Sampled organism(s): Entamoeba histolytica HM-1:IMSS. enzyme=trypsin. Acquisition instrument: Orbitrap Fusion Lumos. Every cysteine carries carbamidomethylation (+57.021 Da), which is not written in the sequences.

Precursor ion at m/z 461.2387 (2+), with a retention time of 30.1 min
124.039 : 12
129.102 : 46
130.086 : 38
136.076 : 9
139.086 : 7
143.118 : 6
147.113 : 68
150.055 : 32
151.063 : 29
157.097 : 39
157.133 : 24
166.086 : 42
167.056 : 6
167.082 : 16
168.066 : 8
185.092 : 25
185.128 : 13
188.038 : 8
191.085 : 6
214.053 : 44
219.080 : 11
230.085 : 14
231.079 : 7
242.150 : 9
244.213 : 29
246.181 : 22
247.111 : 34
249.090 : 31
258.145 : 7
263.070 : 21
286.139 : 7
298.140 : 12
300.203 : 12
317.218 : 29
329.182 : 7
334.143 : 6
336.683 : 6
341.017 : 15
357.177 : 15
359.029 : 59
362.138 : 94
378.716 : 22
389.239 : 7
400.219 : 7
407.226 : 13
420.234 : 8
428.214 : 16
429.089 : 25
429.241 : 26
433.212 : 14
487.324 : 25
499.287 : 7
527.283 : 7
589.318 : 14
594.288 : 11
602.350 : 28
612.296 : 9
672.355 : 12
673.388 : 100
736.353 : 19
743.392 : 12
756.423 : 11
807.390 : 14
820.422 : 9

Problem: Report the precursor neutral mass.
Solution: First m/z − 1.00728, then × 2: 920.463 Da.

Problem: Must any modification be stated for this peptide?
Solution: Yes. Present: oxidation on M2.

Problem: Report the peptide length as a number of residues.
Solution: A total of 9 residues.

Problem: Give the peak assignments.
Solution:
- y(1)-18, 129.102
- y(1)-17, 130.086
- y(1), 147.113
- b(2)-64, 185.092
- b(2)-18, 231.079
- int(GIA), 242.150
- y(2), 246.181
- b(2), 249.090
- int(DGI), 286.139
- y(3), 317.218
- int(ADGI), 357.177
- precursor-64^2, 429.241
- y(5), 487.324
- y(6), 602.350
- b(7)-64, 612.296
- y(7), 673.388
- y(8)-64, 756.423
- y(8), 820.422

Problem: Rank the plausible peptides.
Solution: TM(ox)ADGIAVK
ID confidence: almost certain, 99%

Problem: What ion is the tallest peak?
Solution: The ion at m/z 673.388 is y(7), corresponding to the last 7 residues (ADGIAVK), charge 1+.